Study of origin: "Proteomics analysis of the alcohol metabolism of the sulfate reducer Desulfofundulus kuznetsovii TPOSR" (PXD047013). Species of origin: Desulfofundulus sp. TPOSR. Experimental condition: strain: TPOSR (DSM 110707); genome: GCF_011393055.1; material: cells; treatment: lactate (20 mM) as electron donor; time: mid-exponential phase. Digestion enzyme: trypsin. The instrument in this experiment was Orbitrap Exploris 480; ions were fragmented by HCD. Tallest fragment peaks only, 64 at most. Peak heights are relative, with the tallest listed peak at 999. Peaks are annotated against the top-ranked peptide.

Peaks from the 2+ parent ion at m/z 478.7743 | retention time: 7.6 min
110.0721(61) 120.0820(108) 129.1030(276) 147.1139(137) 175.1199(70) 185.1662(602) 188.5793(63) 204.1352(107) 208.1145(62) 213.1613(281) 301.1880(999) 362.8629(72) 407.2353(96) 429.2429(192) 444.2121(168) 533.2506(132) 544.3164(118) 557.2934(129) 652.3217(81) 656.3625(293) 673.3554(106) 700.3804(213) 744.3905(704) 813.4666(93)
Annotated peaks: 147.11 y1 +K | 204.14 y2 +G | 301.19 y3 +P | 544.32 y5 +KD | 673.36 y6 +E | 744.39 y7 +A | 429.24 y8²⁺ +L | 213.16 b2 +VL | 656.36 b6 | 129.10 y1-H2O | 185.17 a2 | 444.21 internal-AEKD
Best match: VLAEKDPGK - almost certain, 99%
Elemental formula: C42H73N11O14
Precursor error: +0.2 ppm
Intensity explained: 77%
Backbone bonds with an ion: 7 of 8
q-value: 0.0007
Order not fixed by the main ion series: K5-D6